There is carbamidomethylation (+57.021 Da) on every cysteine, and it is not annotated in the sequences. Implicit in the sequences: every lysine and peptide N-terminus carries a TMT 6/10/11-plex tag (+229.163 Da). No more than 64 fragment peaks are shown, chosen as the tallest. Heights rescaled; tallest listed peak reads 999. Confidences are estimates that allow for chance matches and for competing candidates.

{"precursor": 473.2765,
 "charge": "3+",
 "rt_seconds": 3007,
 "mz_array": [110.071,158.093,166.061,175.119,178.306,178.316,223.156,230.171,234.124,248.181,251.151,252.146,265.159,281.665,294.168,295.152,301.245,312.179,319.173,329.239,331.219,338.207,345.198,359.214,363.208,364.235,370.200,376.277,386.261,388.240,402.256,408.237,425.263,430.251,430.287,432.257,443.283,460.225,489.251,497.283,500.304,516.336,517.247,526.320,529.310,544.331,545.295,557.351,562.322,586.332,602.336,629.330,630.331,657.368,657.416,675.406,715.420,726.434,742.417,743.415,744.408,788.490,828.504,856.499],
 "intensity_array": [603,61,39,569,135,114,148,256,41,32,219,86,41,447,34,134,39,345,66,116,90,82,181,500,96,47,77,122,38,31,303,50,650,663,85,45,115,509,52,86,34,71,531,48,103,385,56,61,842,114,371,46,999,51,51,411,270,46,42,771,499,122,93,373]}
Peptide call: DN(+0.98)GLLLHIHR
Confidence: high
Lower-ranked matches: nothing close
PTMs: deamidation on N2
Chemical formula: C60[13C]4H105N18[15N]O17
Bonds covered: 9 of 9
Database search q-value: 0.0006
Taxon: Arabidopsis thaliana
Measured neutral mass: 1416.808 Da
Stretches of unproven order: none
Ions assigned: {"175.119": "y1", "312.179": "y2", "425.263": "y3", "562.322": "y4", "281.665": "y4++", "675.406": "y5", "338.207": "y5++", "788.490": "y6", "345.198": "b1", "460.225": "b2", "517.247": "b3", "630.331": "b4", "743.415": "b5", "856.499": "b6", "497.283": "b7++", "158.093": "y1-NH3", "294.168": "y2-H2O", "295.152": "y2-NH3", "408.237": "y3-NH3", "545.295": "y4-NH3", "489.251": "a3", "602.336": "a4", "715.420": "a5", "828.504": "a6", "223.156": "int(LH-CO)", "251.151": "int(LH)", "364.235": "int(LLH)", "110.071": "immonium H", "230.171": "whole tag"}

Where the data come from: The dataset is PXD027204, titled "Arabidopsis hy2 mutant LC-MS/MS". Sample source (organism): Arabidopsis thaliana. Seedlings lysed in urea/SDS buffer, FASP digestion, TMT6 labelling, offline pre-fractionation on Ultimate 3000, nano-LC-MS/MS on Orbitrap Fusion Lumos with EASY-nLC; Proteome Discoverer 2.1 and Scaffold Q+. Conditions of this sample: strain: Col-4; material: seedlings; genotype: wild type; medium: half-strength Murashige and Skoog, 1% sucrose, agar; fraction: 5. The protease here was trypsin. Mass spectrometer: Orbitrap Fusion Lumos. Fragmentation method: HCD.